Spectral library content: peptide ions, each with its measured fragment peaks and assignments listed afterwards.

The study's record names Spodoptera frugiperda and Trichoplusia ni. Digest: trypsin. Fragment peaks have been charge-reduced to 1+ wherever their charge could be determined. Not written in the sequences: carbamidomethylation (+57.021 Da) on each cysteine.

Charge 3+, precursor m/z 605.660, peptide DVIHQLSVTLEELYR
(110.072,243) immonium H
(115.087,23)
(120.081,93)
(129.102,34)
(130.086,29)
(133.086,23)
(136.076,196) immonium Y
(147.113,33)
(158.092,67) y1-NH3
(159.113,64)
(169.134,26)
(173.129,27) int. LS-CO
(175.119,332) y1
(183.055,33)
(183.113,50) int. LS-H2O
(187.108,373) a2
(187.144,328) int. TL-CO
(197.128,28) int. TL-H2O
(201.123,40) int. LS
(206.093,35)
(215.104,125) b2
(215.139,182) int. TL
(228.098,38)
(241.082,38) int. EE-H2O
(243.134,94) int. LE
(249.159,49) int. LY-CO
(251.150,79) int. IH
(259.093,88) int. EE
(266.125,150) int. HQ
(270.145,55)
(277.153,41) int. LY
(321.156,133) y2-NH3
(338.182,224) y2
(361.198,36)
(372.177,68) int. LEE
(379.209,140) int. IHQ
(434.238,41) y3-NH3
(437.251,37) a4
(448.231,108)
(451.266,293) y3
(465.246,248) b4
(482.271,96)
(561.316,63)
(562.299,90) y4-H2O
(565.311,43) a5
(579.327,25)
(580.309,557) y4
(593.304,371) b5
(648.348,31)
(678.393,135) a6
(691.340,184) y5-H2O
(706.388,325) b6
(709.351,999) y5
(761.421,27)
(775.409,343) b7-H2O
(793.420,279) b7
(822.435,409) y6
(874.477,142) b8-H2O
(892.487,36) b8
(923.482,430) y7
(975.525,250) b9-H2O
(993.537,95) b9
(1022.549,55) y8
(1060.610,48)
Assignment confidence: 99%